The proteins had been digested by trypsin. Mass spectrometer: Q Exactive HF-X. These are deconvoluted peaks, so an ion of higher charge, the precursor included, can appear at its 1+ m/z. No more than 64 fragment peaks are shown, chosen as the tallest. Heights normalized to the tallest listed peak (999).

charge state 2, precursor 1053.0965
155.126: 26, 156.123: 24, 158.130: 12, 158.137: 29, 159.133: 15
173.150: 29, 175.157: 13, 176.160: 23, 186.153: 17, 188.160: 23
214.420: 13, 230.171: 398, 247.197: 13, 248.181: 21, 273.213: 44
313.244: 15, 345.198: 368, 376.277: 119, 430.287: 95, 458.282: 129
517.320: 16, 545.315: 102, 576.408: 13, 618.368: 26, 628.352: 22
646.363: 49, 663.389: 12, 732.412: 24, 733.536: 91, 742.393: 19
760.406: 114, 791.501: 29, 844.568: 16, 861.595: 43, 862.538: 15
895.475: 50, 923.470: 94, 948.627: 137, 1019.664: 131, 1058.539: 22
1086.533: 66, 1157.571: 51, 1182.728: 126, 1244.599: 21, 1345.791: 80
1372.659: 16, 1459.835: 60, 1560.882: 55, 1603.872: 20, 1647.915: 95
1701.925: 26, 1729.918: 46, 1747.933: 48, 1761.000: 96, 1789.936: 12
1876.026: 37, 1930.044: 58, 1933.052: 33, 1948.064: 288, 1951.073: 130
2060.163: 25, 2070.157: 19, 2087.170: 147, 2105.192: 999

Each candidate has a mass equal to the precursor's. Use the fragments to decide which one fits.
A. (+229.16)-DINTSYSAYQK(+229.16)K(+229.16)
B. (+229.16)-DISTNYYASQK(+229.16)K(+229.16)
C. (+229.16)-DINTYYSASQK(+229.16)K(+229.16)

B fits best. Matched b and y ions per candidate: 14 for A, 22 for B and 14 for C.

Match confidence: confident, 99%
Identified fragments:
| m/z | ion |
|---|---|
| 230.171 | intact tag |
| 345.198 | b1 |
| 376.277 | y1 |
| 430.287 | a2 |
| 458.282 | b2 |
| 517.320 | a3 |
| 545.315 | b3 |
| 618.368 | a4 |
| 628.352 | b4-H2O |
| 646.363 | b4 |
| 732.412 | a5 |
| 733.536 | y2 |
| 742.393 | b5-H2O |
| 760.406 | b5 |
| 844.568 | y3-NH3 |
| 861.595 | y3 |
| 895.475 | a6 |
| 923.470 | b6 |
| 948.627 | y4 |
| 1019.664 | y5 |
| 1058.539 | a7 |
| 1086.533 | b7 |
| 1157.571 | b8 |
| 1182.728 | y6 |
| 1244.599 | b9 |
| 1345.791 | y7 |
| 1372.659 | b10 |
| 1459.835 | y8 |
| 1560.882 | y9 |
| 1647.915 | y10 |
| 1701.925 | a11 |
| 1729.918 | b11 |
| 1761.000 | y11 |
| 2105.192 | parent |